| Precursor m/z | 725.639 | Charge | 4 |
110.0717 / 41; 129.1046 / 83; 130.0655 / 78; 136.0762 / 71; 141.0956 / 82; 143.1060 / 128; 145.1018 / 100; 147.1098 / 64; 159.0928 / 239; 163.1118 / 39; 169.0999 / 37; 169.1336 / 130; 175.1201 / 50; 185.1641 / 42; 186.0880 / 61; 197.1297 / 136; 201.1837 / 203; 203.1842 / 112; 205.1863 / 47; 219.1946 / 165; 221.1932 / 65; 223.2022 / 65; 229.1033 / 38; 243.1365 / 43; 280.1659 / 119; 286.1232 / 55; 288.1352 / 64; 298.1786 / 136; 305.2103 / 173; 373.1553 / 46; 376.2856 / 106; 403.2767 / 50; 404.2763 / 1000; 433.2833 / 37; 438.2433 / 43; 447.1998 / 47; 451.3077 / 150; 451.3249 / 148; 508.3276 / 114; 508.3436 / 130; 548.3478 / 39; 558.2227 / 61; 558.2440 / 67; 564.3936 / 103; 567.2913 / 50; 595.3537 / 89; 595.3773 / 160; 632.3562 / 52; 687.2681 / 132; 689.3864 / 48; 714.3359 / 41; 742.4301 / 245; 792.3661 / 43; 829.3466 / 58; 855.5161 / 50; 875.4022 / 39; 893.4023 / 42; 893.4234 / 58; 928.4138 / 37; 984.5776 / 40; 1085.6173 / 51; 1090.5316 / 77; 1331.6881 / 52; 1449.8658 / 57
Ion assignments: [(451.3249, "y1+ +K[+304.2054]"), (508.3436, "y2+ +G"), (595.3773, "y3+ +S"), (742.4301, "y4+ +F"), (855.5161, "y5+ +I"), (984.5776, "y6+ +E"), (1085.6173, "y7+ +T"), (404.2763, "b1+ +[+304.2054]-V"), (689.3864, "b4+ +PMG"), (1090.5316, "b8+"), (1331.6881, "b11+ +AAV"), (376.2856, "a1+"), (286.1232, "int. PMG"), (373.1553, "int. PMGS"), (159.0928, "immonium W"), (305.2103, "tag ion")]
Leading candidate: [+304.2054]-VPMGSGQEAAVPVTWTEIFSGK[+304.2054]
Confidence: 0.99
Theoretical neutral mass: 2898.5411 Da | Organism: Felis catus | Observed mass: 2898.527 Da

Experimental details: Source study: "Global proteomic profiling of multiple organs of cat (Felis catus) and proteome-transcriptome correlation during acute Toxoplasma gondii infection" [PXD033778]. Sample origin: Felis catus. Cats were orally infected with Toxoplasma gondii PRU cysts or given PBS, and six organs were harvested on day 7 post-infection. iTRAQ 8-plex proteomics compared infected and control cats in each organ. Conditions of this sample: time: 7 days post-infection. Digestion enzyme: trypsin. The spectra were recorded on TripleTOF 5600.